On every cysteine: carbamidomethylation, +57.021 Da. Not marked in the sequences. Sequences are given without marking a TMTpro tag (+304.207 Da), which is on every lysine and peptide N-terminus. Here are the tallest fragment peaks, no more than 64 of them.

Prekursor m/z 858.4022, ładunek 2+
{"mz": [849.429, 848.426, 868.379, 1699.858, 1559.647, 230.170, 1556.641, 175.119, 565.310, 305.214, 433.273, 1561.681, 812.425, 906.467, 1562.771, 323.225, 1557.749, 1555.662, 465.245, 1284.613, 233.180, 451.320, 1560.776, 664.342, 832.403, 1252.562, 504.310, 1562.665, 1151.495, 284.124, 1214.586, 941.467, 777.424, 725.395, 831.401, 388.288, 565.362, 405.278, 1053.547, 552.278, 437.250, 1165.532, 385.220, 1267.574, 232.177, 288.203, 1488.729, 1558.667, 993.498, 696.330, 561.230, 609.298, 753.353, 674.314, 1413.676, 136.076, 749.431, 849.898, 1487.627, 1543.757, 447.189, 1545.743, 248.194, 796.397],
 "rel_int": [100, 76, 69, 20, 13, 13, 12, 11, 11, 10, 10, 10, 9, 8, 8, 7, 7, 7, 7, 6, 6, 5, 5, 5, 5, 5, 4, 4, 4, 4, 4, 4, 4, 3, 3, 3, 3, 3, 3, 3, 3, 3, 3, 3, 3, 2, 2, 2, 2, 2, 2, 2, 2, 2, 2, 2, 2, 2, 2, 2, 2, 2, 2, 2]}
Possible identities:
* CSGSGDPGEYNLR - 99%
Modified residues: only the fixed ones; Theoretical neutral mass: 1714.7905 Da; Share of listed intensity explained: 40%; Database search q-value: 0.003; Observed mass: 1714.790 Da; Cleavage: one end was not made by the enzyme
Matched peaks:
136.076	immonium Y
175.119	y_1
284.124	int PGE
288.203	y_2
305.214	tag ion
385.220	y_3-NH3
437.250	a_1
447.189	int PGEY
465.245	b_1
552.278	b_2
561.230	int PGEYN
565.310	y_4
609.298	b_3
674.314	int PGEYNL
696.330	b_4
753.353	b_5
831.401	y_7-NH3
848.426	y_7
868.379	b_6
1151.495	b_9

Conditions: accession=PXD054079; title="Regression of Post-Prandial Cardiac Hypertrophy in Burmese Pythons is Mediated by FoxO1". The material is from Python bivittatus. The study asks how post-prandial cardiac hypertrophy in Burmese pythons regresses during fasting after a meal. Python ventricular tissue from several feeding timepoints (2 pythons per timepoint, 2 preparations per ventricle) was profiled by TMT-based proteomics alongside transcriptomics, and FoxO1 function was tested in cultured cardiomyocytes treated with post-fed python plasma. Conditions of this sample: material: heart ventricle tissue; mixed: pooled feeding timepoints (TMT multiplex). The protease used was trypsin. Acquisition instrument: Q Exactive HF-X. Multiply charged fragments may be listed at their singly charged m/z, since the data were charge-deconvoluted.